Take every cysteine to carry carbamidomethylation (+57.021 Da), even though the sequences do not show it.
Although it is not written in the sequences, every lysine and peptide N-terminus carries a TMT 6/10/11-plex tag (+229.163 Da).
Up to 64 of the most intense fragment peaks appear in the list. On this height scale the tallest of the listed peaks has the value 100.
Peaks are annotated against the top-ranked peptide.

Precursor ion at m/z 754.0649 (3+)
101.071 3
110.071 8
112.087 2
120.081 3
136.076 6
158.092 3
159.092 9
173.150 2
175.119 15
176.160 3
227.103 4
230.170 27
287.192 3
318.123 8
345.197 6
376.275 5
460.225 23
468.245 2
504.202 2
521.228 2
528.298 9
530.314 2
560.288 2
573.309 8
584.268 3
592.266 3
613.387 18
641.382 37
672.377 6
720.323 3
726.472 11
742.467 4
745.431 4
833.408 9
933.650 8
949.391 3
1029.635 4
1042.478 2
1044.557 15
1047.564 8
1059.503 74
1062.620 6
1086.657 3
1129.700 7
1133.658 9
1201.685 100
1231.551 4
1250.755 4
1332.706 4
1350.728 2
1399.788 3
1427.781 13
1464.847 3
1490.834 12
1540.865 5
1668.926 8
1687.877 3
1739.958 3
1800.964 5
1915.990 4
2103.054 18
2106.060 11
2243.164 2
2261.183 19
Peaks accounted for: y1 +R (175.12) | y3 +WC (521.23) | y4 +A (592.27) | y5 +Q (720.32) | y6 +L (833.41) | y8 +PE (1059.50) | y10 +GD (1231.55) | y12 +VK (1687.88) | y13 +I (1800.96) | y14 +D (1915.99) | b1 +D (345.20) | b2 +D (460.23) | b3 +I (573.31) | b4 +V (672.38) | b5 +K (1029.64) | b6 +G (1086.66) | b7 +D (1201.69) | b9 +PE (1427.78) | b10 +L (1540.87) | b11 +Q (1668.93) | b12 +A (1739.96) | y1-NH3 (158.09) | y2-NH3 (318.12) | y3-NH3 (504.20) | y8-NH3 (1042.48) | a9 (1399.79) | internal PE (227.10) | internal PELQ (468.25) | internal KGD (530.31) | Q immonium (101.07) | R-NH3 immonium (112.09) | W immonium (159.09) | intact tag (230.17)
Peptide matches: {"DDIVKGDPELQAWCR": 0.99}
Formula: C93[13C]8H160N24[15N]2O30S
Calculated monoisotopic mass: 2259.1723 Da
Matched intensity: 60%
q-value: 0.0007
Species: Homo sapiens

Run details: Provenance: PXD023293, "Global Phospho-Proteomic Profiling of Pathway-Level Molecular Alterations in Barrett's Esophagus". Origin (species): Homo sapiens. Sample details: material: esophageal biopsy; multiplexed: Barrett's esophagus, paired adjacent normal and non-Barrett's control biopsies. Digested with trypsin. The peptides were measured on Q Exactive HF-X. Charge deconvolution was applied to those fragments whose charge was readable.